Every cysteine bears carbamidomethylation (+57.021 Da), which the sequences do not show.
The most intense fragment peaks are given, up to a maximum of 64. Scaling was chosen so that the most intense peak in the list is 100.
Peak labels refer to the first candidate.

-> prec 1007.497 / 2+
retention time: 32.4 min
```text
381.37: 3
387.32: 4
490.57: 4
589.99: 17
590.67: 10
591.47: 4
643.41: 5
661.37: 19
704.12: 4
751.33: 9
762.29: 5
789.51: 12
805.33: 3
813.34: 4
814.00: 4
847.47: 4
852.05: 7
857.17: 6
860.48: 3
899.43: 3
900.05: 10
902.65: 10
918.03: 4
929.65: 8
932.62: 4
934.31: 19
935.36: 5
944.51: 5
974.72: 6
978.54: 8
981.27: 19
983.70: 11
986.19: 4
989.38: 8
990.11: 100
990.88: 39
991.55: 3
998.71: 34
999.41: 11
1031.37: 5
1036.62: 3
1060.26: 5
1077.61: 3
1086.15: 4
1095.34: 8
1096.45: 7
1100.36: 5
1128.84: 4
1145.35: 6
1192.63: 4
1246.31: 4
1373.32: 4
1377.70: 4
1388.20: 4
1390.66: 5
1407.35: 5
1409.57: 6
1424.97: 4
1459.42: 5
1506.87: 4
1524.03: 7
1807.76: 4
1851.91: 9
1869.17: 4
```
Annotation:
mz,ion
590.67,y_6
661.37,y_7
789.51,y_8
902.65,y_9
1524.03,y_14
900.05,y_17 2+
983.70,b_9
643.41,y_7-H2O
1506.87,y_14-NH3
751.33,b_7-NH3
1095.34,b_10-NH3
998.71,prec-H2O 2+
999.41,prec-NH3 2+
591.47,y_6 isotope
1096.45,b_10-NH3 isotope
Proposed peptide: QSSSTNYTNELKASGGEIK (confidence 0.99)
PTMs: none
Elemental formula: C83H136N24O34
Calculated monoisotopic mass: 2012.9651 Da
Bond coverage: 7 of 18
Protein: LIM domain and actin-binding protein 1 (LIMA1, Q9UHB6)
Location: 281-299
Observed mass: 2012.979 Da

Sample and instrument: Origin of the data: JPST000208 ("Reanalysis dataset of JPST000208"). The analysed material came from Homo sapiens. Digestion was done with trypsin. Tandem mass spectra were obtained on LTQ Orbitrap Velos. Fragment masses are of low resolution, good to about 0.5 m/z.